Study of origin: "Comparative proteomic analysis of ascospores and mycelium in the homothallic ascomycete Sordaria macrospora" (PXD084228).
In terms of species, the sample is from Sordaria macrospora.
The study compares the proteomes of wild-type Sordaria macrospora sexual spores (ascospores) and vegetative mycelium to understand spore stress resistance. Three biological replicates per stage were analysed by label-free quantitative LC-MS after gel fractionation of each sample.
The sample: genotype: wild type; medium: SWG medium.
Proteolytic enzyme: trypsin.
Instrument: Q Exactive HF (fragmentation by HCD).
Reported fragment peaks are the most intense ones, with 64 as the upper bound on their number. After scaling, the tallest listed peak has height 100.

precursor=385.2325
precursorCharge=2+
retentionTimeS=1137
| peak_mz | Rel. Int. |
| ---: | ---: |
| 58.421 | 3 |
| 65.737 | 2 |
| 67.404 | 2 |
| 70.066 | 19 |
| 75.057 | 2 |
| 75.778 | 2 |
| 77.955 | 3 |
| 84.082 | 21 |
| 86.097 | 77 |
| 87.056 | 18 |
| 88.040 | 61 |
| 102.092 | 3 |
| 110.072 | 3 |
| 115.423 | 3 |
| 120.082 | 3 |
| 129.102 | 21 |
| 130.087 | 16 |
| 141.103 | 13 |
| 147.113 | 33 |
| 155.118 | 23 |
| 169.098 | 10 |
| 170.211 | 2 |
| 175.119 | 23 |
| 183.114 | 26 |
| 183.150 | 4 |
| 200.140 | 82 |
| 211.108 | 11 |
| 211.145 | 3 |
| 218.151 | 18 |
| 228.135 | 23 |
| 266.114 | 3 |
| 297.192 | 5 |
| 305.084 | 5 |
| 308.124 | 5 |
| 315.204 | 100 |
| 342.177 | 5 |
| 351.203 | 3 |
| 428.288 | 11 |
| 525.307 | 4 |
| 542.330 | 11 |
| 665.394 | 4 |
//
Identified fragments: 70.07 imm(P), 84.08 imm(K-NH3), 86.10 imm(L/I), 87.06 a1, 129.10 y1-H2O, 130.09 y1-NH3, 141.10 int. PA-CO, 147.11 y1, 169.10 int. PA, 183.15 int. LP-CO, 200.14 a2, 211.11 b2-NH3, 211.15 int. LP, 218.15 y2, 228.14 b2, 297.19 y3-H2O, 315.20 y3, 342.18 b3, 428.29 y4, 525.31 y5-NH3, 542.33 y5
Likeliest peptide: NLNLPAK
Confidence: very high, 99%
Other possibilities: none close
PTMs: none; Formula: C34H60N10O10; Calculated mass: 768.4494 Da; Precursor mass error: +1.4 ppm; Backbone bonds with an ion: 5 of 6; Order taken from the database: N1-L2